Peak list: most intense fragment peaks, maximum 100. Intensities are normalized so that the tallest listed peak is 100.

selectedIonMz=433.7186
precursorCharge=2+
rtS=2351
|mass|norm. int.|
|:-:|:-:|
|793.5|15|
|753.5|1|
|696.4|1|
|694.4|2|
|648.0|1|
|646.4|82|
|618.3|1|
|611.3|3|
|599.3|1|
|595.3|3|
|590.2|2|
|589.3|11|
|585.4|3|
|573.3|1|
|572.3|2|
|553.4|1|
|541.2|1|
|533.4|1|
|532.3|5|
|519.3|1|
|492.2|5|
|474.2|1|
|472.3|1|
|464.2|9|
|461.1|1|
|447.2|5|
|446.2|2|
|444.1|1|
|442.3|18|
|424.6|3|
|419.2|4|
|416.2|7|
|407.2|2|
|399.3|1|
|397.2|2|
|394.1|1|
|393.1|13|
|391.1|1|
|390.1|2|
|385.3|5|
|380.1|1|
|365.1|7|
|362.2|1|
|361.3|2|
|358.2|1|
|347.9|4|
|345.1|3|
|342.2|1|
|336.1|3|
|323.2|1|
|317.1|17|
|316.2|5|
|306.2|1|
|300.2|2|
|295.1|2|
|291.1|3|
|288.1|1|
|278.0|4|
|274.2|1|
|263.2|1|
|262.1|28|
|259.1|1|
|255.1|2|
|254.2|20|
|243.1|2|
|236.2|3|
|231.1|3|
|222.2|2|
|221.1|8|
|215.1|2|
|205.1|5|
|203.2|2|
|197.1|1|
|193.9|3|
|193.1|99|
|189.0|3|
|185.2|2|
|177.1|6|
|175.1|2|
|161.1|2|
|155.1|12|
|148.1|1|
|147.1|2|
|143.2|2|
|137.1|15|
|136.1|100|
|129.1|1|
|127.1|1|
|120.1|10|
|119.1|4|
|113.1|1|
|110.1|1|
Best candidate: GYGFGMVK[Label:13C(6)15N(2)] [very strong]
Modified residues: a heavy SILAC label on K8
Chemical formula: C34[13C]6H59N7[15N]2O10S
Calculated mass: 865.4248 Da
Backbone bonds with an ion: 6 of 7
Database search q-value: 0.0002
Protein: Non-selective voltage-gated ion channel VDAC3 (VDAC3, Q9Y277)
Protein positions: 21-28
Organism: Homo sapiens
Observed mass: 865.423 Da
Residues the ladder does not order: G1-Y2
Marked peaks:
* 155.1 = y1 +K[Label:13C(6)15N(2)]
* 254.2 = y2 +V
* 385.3 = y3 +M
* 442.3 = y4 +G
* 589.3 = y5 +F
* 646.4 = y6 +G
* 221.1 = b2 +GY
* 278.0 = b3 +G
* 236.2 = y2-H2O
* 407.2 = b4-H2O
* 464.2 = b5-H2O
* 595.3 = b6-H2O
* 193.1 = a2
* 397.2 = a4
* 120.1 = imm F
* 136.1 = imm Y
* 590.2 = y5 13C

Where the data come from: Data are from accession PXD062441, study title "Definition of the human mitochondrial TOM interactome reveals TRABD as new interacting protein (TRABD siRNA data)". Material from Homo sapiens was analysed. The sample: strain: HEK293 Flp-In T-REx; material: whole cell lysate; medium: SILAC DMEM high glucose with 10% dialyzed FBS; time: 72 h after siRNA transfection; silac mix: TRABD siRNA versus non-targeting siRNA. The proteins had been digested by trypsin. Setup: Orbitrap Ascend, HCD. Fragment tolerance: 0.5 m/z.